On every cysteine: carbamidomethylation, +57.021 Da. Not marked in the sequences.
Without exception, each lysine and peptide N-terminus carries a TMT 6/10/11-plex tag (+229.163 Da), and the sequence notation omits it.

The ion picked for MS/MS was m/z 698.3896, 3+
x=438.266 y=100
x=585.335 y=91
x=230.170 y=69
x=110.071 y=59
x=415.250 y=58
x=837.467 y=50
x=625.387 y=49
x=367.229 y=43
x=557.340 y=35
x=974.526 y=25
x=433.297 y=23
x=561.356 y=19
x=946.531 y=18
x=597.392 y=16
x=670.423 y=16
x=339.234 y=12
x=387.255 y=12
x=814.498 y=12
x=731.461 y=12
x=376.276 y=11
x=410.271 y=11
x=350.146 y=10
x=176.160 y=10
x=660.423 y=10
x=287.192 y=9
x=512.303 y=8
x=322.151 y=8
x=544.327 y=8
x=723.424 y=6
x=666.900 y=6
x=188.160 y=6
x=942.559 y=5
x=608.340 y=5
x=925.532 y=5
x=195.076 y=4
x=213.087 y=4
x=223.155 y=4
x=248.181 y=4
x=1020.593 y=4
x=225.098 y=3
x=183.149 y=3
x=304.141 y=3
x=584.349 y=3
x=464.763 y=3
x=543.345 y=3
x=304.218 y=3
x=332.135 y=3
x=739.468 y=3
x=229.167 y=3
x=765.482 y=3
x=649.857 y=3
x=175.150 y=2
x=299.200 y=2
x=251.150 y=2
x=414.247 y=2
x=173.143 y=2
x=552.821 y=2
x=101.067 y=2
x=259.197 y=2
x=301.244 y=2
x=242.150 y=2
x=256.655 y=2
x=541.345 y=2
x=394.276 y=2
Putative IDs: {"GQPLPDHLQM(ox)AVQGK": "99%"}
Elemental formula: C86[13C]8H155N23[15N]2O26S
Mass error: -1.7 ppm
Intensity explained: 53%
Cleavages seen: 12 of 14
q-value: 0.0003
Taxon: Homo sapiens
Order not fixed by the main ion series: P5-D6, L8-Q9
Fragment matches:
- 376.276: y1
- 433.297: y2
- 561.356: y3
- 660.423: y4
- 731.461: y5
- 287.192: b1
- 415.250: b2
- 512.303: b3
- 625.387: b4
- 837.467: b6
- 974.526: b7
- 608.340: b9^2+
- 543.345: y3-H2O
- 544.327: y3-NH3
- 814.498: y6-CH4SO
- 942.559: y7-CH4SO
- 259.197: a1
- 387.255: a2
- 597.392: a4
- 946.531: a7
- 350.146: PDH internal
- 110.071: imm H
- 230.170: intact tag

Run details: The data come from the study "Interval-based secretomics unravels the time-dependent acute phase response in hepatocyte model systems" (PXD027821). Species of origin: Homo sapiens. Conditions of this sample: material: secretome (cell culture supernatant). Digestion enzyme: trypsin. Recorded on Q Exactive.